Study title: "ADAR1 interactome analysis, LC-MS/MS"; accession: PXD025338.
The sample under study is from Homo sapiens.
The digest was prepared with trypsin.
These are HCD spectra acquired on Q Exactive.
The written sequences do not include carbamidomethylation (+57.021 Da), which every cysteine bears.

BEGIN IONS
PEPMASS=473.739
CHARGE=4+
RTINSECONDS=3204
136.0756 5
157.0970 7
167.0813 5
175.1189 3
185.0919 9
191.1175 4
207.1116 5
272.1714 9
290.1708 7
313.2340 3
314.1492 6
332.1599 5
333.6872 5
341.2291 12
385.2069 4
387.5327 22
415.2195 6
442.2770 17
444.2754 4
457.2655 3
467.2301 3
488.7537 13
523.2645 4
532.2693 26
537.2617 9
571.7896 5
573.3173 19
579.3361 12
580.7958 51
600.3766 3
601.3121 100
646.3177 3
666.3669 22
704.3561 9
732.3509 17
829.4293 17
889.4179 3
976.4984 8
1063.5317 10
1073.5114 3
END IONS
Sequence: RAIMEMPSFYSHGLPR
Assignment confidence: near certain, 99%
Other contenders: n/a
Modified residues: none
Formula: C84H130N24O22S2
Bonds covered: 11 of 15
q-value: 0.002
From protein: Double-stranded RNA-specific adenosine deaminase (ADAR, P55265)
Organism: Homo sapiens
Marked peaks: imm. Y at 136.08, int. PS-CO at 157.10, int. PS-H2O at 167.08, y1 at 175.12, int. PS at 185.09, y2 at 272.17, y5^2+ at 290.17, a3 at 313.23, int. PSF-H2O at 314.15, int. PSF at 332.16, y6^2+ at 333.69, b3 at 341.23, y10^3+ at 387.53, y7^2+ at 415.22, y4 at 442.28, y8^2+ at 488.75, y9-H2O^2+ at 523.26, y9^2+ at 532.27, y10-H2O^2+ at 571.79, a5 at 573.32, y5 at 579.34, y10^2+ at 580.80, b5 at 601.31, y11^2+ at 646.32, y6 at 666.37, a6 at 704.36, b6 at 732.35, y7 at 829.43, y8 at 976.50, y9 at 1063.53